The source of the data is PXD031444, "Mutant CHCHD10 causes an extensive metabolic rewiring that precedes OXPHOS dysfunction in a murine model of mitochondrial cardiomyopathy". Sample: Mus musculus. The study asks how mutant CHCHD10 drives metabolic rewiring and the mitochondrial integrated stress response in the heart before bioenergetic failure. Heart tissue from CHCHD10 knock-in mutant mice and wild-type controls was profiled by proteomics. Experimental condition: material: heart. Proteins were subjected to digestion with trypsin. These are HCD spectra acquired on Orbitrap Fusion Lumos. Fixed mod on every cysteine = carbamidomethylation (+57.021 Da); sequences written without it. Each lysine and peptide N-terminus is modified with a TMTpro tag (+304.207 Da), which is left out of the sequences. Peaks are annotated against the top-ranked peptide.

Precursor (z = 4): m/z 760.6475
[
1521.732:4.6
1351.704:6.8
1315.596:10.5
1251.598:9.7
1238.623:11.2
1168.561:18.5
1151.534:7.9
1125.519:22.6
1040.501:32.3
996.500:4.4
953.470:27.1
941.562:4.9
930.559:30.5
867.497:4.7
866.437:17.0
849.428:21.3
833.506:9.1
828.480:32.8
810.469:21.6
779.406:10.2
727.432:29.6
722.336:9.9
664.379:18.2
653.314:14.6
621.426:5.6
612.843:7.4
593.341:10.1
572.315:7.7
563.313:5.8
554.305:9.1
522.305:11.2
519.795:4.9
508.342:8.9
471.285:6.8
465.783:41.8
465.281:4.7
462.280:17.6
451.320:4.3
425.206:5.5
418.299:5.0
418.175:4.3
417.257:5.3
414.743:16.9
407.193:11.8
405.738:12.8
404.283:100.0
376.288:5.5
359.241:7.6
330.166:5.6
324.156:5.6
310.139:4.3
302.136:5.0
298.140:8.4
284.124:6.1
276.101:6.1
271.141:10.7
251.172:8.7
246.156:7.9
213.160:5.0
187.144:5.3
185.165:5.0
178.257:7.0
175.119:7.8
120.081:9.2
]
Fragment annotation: 175.119 is y_1 +R, 246.156 is y_2 +A, 359.241 is y_3 +L, 522.305 is y_4 +Y, 593.341 is y_5 +A, 664.379 is y_6 +A, 779.406 is y_7 +D, 866.437 is y_8 +S, 953.470 is y_9 +S, 1040.501 is y_10 +S, 1168.561 is y_11 +Q, 1315.596 is y_12 +M[Oxidation], 404.283 is b_1 +V, 727.432 is b_4 +PPE, 828.480 is b_5 +T, 941.562 is b_6 +I, 425.206 is y_8-NH3(2+), 1151.534 is y_11-NH3, 1251.598 is y_12-CH4SO, 1521.732 is y_15-CH4SO, 810.469 is b_5-H2O, 376.288 is a_1, 185.165 is internal VI-CO, 213.160 is internal VI, 271.141 is internal VGN, 276.101 is internal M[Oxidation]Q, 284.124 is internal DSV-H2O, 302.136 is internal DSV, 324.156 is internal PPE, 330.166 is internal TID, 418.175 is internal GNVM[Oxidation], 653.314 is internal PPETID
Possible peptides: {"VPPETIDSVIVGNVM[Oxidation]QSSSDAAYLAR": "99%"}
Modified residues: oxidation on M15; Molecular formula: C125[13C]7H216N32[15N]2O45S; Calculated monoisotopic mass: 3038.5555 Da; Error: +1.8 ppm; Intensity explained: 58%; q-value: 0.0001; Source protein: 3-ketoacyl-CoA thiolase, mitochondrial (Acaa2, Q8BWT1); Position in protein: 46-71; Order not fixed by the main ion series: P2-E4, D7-V14